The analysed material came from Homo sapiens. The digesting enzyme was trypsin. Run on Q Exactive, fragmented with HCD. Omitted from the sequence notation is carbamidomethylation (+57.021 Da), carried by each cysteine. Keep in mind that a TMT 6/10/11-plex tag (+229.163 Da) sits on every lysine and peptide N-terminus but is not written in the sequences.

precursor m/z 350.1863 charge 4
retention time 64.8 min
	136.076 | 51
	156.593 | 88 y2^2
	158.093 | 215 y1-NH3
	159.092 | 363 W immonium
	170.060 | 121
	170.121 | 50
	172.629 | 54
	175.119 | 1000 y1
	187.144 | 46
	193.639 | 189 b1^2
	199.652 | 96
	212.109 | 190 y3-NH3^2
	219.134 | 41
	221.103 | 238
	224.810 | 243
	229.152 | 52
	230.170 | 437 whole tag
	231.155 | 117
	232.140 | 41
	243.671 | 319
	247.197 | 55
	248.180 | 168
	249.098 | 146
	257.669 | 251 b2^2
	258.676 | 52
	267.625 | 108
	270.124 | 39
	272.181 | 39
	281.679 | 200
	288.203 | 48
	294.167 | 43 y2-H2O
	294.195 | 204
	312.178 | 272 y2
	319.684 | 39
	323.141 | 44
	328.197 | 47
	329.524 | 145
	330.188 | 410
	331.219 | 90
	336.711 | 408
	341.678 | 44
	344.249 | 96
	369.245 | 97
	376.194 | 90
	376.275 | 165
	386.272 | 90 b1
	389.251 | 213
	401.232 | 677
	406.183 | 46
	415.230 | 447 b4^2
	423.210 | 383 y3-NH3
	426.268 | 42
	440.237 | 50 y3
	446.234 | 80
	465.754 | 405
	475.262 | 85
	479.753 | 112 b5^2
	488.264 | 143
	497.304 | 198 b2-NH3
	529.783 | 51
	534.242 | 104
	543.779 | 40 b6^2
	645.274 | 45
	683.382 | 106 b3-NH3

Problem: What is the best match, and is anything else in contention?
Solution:
- RQWEEQHR: near certain

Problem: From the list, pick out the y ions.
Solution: y1, y2 and y3.

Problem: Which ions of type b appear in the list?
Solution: b1, b2, b4, b5 and b6.

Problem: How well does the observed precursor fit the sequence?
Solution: The error is -0.1 ppm, given a calculated m/z of 350.1863.

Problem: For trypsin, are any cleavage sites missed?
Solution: Yes: after R1 (1 in all).